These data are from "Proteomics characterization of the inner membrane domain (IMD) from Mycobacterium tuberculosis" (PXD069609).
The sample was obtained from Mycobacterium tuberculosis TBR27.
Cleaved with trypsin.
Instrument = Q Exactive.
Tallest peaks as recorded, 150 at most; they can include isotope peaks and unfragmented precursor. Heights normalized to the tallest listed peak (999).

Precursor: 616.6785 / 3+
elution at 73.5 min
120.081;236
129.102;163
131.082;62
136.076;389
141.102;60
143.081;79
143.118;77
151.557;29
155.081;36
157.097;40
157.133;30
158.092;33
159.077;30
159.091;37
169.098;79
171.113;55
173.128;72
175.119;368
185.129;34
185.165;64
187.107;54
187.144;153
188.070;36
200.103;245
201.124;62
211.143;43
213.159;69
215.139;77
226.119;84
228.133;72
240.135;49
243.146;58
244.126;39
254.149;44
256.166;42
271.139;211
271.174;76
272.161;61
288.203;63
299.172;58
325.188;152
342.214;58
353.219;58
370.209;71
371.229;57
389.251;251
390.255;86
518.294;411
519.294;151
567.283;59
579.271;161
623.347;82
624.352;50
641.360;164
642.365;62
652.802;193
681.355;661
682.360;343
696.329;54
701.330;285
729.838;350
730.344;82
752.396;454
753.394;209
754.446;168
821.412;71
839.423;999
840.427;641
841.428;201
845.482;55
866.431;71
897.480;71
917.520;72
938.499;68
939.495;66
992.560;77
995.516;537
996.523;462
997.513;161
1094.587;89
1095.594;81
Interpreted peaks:
mz,ion
129.102,VG-28 internal
131.082,TG-28 internal
136.076,immonium Y
143.081,b2
143.118,AV-28 internal
157.097,VG internal
158.092,y1-17
159.077,TG internal
169.098,VS-18 internal
171.113,AV internal
175.119,y1
185.165,VL-28 internal
187.107,VS internal
187.144,LT-28 internal
200.103,b3
213.159,VL internal
215.139,LT internal
226.119,GVS-18 internal
228.133,GAV internal
243.146,a4
244.126,GVS internal
254.149,LTG-18 internal
256.166,VGV internal
271.139,b4
271.174,y2-17
272.161,LTG internal
288.203,y2
299.172,AGAV internal
342.214,a5
370.209,b5
371.229,VLTG internal
389.251,y3
390.255,y3+i
518.294,y4
519.294,y4+i
623.347,b8-18
624.352,b8-18+i
641.360,b8
642.365,b8+i
681.355,y5
682.360,y5+i
752.396,y6
753.394,y6+i
754.446,b9
821.412,y7-18
839.423,y7
840.427,y7+i
841.428,y7+2i
938.499,y8
939.495,y8+i
995.516,y9
996.523,y9+i
997.513,y9+2i
1094.587,y10
1095.594,y10+i
Proposed peptides:
- AAGAVLTGLVGVSAYETLR [firm]
Modifications: none
Chemical formula: C82H138N22O26
Explained intensity: 79%
Protein match: Uncharacterized protein Rv1993c (Rv1993c, P9WLP5)
Precursor neutral mass: 1847.014 Da